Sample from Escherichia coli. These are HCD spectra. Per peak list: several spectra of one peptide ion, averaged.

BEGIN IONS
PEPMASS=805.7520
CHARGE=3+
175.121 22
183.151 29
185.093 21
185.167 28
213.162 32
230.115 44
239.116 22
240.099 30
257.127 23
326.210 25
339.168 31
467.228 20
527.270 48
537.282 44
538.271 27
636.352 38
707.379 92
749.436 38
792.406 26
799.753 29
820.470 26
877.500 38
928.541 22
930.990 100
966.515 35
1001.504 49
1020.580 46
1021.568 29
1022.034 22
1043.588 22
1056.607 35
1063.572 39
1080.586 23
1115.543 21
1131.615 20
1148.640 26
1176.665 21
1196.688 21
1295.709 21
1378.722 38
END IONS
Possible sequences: {"QQVQAPGEAKSDLWQLVQFSR": "99%"}
Mods: none
Molecular formula: C107H167N31O33
Explained intensity: 51%
Protein match: Periplasmic nitrate reductase (napA, P33937)
Residues: 547-567
Protein's organism: Escherichia coli
Order not fixed by the main ion series: V3-Q4, P6-K10, S11-D12, Q18-S20
Labelled peaks: 175.121: y1 | 185.167: int LV-CO | 213.162: int LV | 239.116: b2-H2O | 240.099: b2-NH3 | 257.127: b2 | 339.168: b3-NH3 | 467.228: b4-NH3 | 537.282: y4 | 538.271: b5-NH3 | 636.352: y5 | 749.436: y6 | 799.753: precursor-H2O+++ | 877.500: y7 | 930.990: y16++ | 966.515: y17++ | 1022.034: y18-NH3++ | 1063.572: y8 | 1176.665: y9 | 1378.722: y11